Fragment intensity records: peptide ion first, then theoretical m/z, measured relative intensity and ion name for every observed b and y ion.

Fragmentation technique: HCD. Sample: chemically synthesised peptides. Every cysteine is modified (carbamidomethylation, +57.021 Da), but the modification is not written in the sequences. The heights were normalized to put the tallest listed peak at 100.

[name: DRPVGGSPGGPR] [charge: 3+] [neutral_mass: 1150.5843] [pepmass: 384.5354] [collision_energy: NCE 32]
m/z | Height [%] | ion
175.119 | 18 | y1
242.137 | 65 | y5++
263.143 | 2 | b5++
272.135 | 14 | b2
272.172 | 7 | y2
329.193 | 16 | y3
369.188 | 10 | b3
386.215 | 100 | y4
468.257 | 14 | b4
483.267 | 59 | y5
525.278 | 14 | b5
582.299 | 40 | b6
669.331 | 17 | b7
684.342 | 2 | y8

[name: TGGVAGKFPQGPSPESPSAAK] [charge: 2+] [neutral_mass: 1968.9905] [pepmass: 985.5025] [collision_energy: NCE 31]
m/z | Height [%] | ion
147.113 | 6 | y1
159.076 | 3 | b2
216.098 | 19 | b3
218.150 | 8 | y2
289.187 | 6 | y3
315.166 | 18 | b4
376.219 | 4 | y4
386.203 | 18 | b5
443.225 | 7 | b6
473.272 | 35 | y5
560.304 | 26 | y6
571.320 | 21 | b7
626.812 | 9 | y13++
689.346 | 1 | y7
718.388 | 67 | b8
764.394 | 5 | y15++
786.399 | 30 | y8
792.904 | 8 | y16++
815.441 | 3 | b9
828.423 | 8 | y17++
841.413 | 2 | b18++
873.431 | 3 | y9
877.957 | 1 | y18++
906.468 | 2 | y19++
912.450 | 1 | b20++
934.979 | 1 | y20++
943.500 | 7 | b10
970.484 | 17 | y10
1000.521 | 5 | b11
1027.505 | 40 | y11
1097.574 | 1 | b12
1155.564 | 5 | y12
1184.606 | 7 | b13
1252.617 | 100 | y13
1399.685 | 31 | y14
1410.701 | 4 | b15
1497.733 | 4 | b16
1527.780 | 3 | y15
1584.802 | 7 | y16
1655.839 | 4 | y17

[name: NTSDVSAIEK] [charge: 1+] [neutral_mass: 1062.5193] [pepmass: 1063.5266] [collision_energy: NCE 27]
m/z | Height [%] | ion
389.239 | 32 | y3
418.157 | 22 | b4
460.277 | 34 | y4
517.225 | 29 | b5
547.309 | 100 | y5
604.257 | 23 | b6
646.377 | 70 | y6
675.294 | 58 | b7
788.378 | 86 | b8
848.436 | 31 | y8
917.421 | 33 | b9

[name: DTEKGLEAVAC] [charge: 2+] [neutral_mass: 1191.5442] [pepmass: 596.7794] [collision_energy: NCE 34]
m/z | Height [%] | ion
179.048 | 100 | y1
217.082 | 2 | b2
250.086 | 65 | y2
346.124 | 2 | b3
349.154 | 2 | y3
387.187 | 2 | b7++
420.191 | 1 | y4
422.706 | 2 | b8++
474.219 | 2 | b4
531.241 | 4 | b5
644.325 | 6 | b6
773.368 | 7 | b7
844.405 | 15 | b8
847.434 | 1 | y8
943.473 | 5 | b9
1014.510 | 1 | b10